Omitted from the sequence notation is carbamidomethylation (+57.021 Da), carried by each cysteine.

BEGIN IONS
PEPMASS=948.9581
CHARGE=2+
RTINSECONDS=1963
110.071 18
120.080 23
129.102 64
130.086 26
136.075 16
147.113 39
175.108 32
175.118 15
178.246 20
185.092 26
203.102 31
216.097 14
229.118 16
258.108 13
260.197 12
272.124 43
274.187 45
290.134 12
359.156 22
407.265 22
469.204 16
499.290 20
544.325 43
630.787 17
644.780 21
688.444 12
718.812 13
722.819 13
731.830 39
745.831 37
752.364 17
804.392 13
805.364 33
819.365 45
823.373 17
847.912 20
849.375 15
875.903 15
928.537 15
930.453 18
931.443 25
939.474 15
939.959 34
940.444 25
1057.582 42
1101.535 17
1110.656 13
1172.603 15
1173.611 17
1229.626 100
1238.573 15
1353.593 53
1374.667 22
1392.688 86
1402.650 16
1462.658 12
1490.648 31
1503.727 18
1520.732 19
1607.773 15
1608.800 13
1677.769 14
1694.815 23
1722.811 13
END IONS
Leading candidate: TTSSQYGDELRDHFLK
Estimated confidence: 98%
Elemental formula: C82H125N23O29 | Calculated mass: 1895.9014 Da | Precursor error: +0.2 ppm
Ions assigned: [(110.071, "immonium H"), (120.080, "immonium F"), (129.102, "y1-H2O"), (130.086, "y1-NH3"), (136.075, "immonium Y"), (147.113, "y1"), (175.108, "a2"), (185.092, "b2-H2O"), (203.102, "b2"), (216.097, "int. SQ"), (260.197, "y2"), (272.124, "b3-H2O"), (290.134, "b3"), (359.156, "b4-H2O"), (407.265, "y3"), (544.325, "y4"), (745.831, "b13 2+"), (752.364, "y12-NH3 2+"), (804.392, "y13 2+"), (819.365, "b14 2+"), (847.912, "y14 2+"), (875.903, "b15 2+"), (928.537, "y7"), (939.959, "parent-H2O 2+"), (940.444, "parent-NH3 2+"), (1057.582, "y8"), (1172.603, "y9"), (1173.611, "y9 isotope"), (1229.626, "y10"), (1238.573, "b11"), (1353.593, "b12"), (1374.667, "y11-H2O"), (1392.688, "y11"), (1462.658, "a13"), (1490.648, "b13"), (1503.727, "y12-NH3"), (1520.732, "y12"), (1607.773, "y13"), (1677.769, "y14-NH3"), (1694.815, "y14")]

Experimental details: The sample was obtained from Prevotella intermedia ATCC 25611 = DSM 20706. The sample: strain: ATCC 25611; medium: brain-heart infusion and tryptic soy broth with hemin, vitamin K and cysteine; time: 24 h growth. Peptides were generated by digestion with trypsin. Measurements were performed with Orbitrap Fusion Lumos as the instrument.